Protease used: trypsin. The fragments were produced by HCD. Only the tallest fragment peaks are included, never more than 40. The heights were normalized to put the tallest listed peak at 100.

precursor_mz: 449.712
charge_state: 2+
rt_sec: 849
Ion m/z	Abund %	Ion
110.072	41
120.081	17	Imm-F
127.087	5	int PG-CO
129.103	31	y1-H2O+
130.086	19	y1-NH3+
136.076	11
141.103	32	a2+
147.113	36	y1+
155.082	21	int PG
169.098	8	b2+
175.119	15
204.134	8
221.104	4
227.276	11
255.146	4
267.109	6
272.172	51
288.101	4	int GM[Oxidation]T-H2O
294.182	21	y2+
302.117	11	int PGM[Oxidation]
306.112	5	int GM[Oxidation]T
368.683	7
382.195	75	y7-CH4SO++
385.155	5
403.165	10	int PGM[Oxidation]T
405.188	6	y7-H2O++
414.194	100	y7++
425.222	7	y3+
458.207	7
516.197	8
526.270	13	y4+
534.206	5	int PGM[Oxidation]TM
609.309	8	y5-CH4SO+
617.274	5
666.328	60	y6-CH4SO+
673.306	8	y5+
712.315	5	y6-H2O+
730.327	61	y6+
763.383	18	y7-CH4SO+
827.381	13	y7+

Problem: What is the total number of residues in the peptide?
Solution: Length: 8 residues.

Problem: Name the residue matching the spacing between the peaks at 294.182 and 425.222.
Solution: It works out to 131.040, which fits methionine (M) (residue mass 131.040).

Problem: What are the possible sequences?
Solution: {"APGM[Oxidation]TMFK": "99%"}

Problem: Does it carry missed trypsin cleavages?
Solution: It has none.

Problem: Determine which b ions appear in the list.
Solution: b2.